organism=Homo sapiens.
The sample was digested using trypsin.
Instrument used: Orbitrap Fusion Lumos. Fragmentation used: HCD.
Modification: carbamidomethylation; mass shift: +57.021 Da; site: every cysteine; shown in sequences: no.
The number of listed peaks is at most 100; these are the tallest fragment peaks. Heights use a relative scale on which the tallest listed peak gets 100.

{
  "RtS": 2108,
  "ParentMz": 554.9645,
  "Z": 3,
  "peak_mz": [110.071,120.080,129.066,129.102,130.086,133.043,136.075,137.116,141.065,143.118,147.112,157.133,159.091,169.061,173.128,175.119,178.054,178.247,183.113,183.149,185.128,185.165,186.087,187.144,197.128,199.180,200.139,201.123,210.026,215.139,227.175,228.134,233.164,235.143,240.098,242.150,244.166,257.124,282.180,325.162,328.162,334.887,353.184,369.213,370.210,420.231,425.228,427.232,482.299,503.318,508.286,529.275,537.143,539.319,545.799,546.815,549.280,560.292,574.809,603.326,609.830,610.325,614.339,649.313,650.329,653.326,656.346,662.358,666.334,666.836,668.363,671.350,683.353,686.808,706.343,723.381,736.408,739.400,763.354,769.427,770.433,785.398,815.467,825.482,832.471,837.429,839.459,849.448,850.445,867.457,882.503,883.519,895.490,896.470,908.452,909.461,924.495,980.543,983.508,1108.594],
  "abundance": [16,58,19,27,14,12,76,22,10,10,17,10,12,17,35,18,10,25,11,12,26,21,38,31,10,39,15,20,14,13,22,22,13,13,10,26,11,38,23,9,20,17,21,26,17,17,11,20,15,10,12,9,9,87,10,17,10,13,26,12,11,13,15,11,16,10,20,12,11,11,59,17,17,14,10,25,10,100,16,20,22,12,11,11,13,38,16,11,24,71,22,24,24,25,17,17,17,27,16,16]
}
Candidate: GQAAVQQLQAEGLSPR(+10), 0.99
PTMs: a heavy SILAC label on R16
Precursor error: -0.5 ppm
Bonds covered: 14 of 15
Measured neutral mass: 1661.872 Da
What each peak is:
mz,ion
739.400,y7
539.319,y5
867.457,y8
668.363,y6
186.087,b2
257.124,b3
980.543,y9
242.150,internal AAV
185.128,y1
369.213,y3
282.180,y2
427.232,b5
328.162,b4
169.061,b2-NH3
683.353,b7
370.210,internal QQL
924.495,b9
1108.594,y10
482.299,y4
610.325,y11-NH3++
609.830,y11-H2O++
849.448,y8-H2O
425.228,y8-H2O++
545.799,y10-H2O++
240.098,b3-NH3